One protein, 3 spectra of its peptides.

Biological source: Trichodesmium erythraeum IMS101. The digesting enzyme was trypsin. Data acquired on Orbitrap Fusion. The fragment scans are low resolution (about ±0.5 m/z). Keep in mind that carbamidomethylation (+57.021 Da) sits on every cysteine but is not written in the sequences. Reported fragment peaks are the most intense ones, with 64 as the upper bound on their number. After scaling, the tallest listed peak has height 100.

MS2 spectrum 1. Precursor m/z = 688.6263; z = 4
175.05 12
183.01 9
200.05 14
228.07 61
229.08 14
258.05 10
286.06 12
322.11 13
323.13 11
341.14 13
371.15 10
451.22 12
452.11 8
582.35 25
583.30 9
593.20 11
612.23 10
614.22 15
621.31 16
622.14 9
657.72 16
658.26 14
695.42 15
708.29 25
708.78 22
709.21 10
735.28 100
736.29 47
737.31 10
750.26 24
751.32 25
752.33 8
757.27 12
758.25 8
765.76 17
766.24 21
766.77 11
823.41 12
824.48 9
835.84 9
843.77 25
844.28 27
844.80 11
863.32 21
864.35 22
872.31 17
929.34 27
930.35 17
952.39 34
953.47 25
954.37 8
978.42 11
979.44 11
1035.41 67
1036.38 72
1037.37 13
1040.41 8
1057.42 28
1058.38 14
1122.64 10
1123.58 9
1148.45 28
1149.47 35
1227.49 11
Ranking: {"KLVQILQEIGVDTSGIQGHPYAQTR": "99%"}
Peak labels: 735.28 y6; 736.29 y6 13C; 952.39 b8; 1057.42 y9; 929.34 y8; 844.28 y16 2+; 708.29 y13 2+; 953.47 b8 13C; 582.35 b5; 766.24 y14 2+; 872.31 y7; 930.35 y8 13C; 657.72 y12 2+; 614.22 y11 2+; 695.42 b6; 1058.38 y9 13C; 341.14 b3; 451.22 b4-H2O; 175.05 y1; 823.41 b7; 1227.49 y11; 1122.64 b10; 258.05 y2-H2O; 583.30 b5 13C; 1123.58 b10 13C; 1040.41 y9-NH3

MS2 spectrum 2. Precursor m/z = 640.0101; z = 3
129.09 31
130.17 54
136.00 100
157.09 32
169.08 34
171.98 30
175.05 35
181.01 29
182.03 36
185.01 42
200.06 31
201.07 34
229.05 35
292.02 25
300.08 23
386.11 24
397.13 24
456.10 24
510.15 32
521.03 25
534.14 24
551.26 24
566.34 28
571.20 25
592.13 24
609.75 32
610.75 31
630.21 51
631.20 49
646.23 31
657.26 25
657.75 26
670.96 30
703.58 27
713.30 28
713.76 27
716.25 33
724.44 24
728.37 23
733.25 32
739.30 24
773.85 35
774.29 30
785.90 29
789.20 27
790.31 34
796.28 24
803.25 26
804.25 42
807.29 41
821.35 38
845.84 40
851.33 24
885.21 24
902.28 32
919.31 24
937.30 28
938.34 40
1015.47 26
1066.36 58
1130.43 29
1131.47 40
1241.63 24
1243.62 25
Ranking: {"QAIYQALDLADRYHLK": "99%"}
Peak labels: 136.00 immonium Y; 716.25 y5; 902.28 y7; 200.06 b2; 129.09 y1-H2O; 171.98 a2; 670.96 b12-H2O 2+; 1130.43 y9; 1015.47 y8; 803.25 y13 2+; 657.75 y11 2+; 657.26 b6-H2O; 1243.62 y10; 397.13 y3

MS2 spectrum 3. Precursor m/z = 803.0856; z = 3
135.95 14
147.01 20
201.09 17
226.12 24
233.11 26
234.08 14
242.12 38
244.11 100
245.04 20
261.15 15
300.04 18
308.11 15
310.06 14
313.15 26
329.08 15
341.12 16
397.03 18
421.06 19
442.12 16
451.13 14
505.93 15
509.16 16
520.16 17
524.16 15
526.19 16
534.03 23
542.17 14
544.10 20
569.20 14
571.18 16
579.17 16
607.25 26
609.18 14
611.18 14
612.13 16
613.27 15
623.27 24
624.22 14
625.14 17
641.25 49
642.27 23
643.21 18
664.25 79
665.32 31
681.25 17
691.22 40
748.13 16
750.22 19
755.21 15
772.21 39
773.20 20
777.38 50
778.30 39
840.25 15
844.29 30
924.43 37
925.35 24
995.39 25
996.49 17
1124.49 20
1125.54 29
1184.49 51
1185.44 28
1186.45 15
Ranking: {"LGAVTAQPTESEVEAFLGSYLPK": "99%"}
Peak labels: 244.11 y2; 664.25 y6; 1184.49 b12; 777.38 y7; 641.25 b7; 242.12 b3; 924.43 y8; 665.32 y6 13C; 1185.44 b12 13C; 607.25 y5; 313.15 a4; 995.39 y9; 925.35 y8 13C; 623.27 b7-H2O; 147.01 y1; 1124.49 y10; 520.16 y4; 996.49 y9 13C; 341.12 b4; 612.13 y11 2+; 442.12 b5; 135.95 immonium Y

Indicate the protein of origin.
PfkB (Tery_2734, Q111A6).

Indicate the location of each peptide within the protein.
KLVQILQEIGVDTSGIQGHPYAQTR (67-91), QAIYQALDLADRYHLK (151-166), LGAVTAQPTESEVEAFLGSYLPK (304-326).

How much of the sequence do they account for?
64 of 327 residues, which is 20%.